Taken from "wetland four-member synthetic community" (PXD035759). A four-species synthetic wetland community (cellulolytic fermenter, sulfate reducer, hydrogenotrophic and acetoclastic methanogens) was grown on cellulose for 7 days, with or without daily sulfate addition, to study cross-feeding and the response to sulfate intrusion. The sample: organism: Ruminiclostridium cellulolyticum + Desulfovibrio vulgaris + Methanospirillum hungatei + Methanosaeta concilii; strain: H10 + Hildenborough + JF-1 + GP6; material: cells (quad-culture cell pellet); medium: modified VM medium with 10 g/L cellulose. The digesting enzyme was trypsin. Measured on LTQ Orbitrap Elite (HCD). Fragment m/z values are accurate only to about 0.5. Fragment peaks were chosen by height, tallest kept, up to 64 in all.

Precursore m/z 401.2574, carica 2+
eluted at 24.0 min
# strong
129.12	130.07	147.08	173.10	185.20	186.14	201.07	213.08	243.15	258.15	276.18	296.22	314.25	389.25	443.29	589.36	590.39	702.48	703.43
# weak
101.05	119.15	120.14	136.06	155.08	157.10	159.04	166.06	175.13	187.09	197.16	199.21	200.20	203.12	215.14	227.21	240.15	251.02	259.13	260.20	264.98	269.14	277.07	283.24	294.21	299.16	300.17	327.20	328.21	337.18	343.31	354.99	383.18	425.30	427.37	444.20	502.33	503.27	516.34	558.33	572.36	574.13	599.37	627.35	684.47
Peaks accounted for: 147.08 y1 | 276.18 y2 | 389.25 y3 | 502.33 y4 | 589.36 y5 | 213.08 b2 | 129.12 y1-H2O | 258.15 y2-H2O | 572.36 y5-NH3 | 185.20 a2 | 503.27 y4 13C | 590.39 y5 13C
Suggested sequence: LVSLLEK
How sure: fairly high, 95%
Monoisotopic mass: 800.5008 Da; Error: -0.6 ppm; Bond coverage: 5 of 6; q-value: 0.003; Source protein: S-layer domain protein (Ccel_0039, B8I3V0); Location: 209-215; Protein's organism: Ruminiclostridium cellulolyticum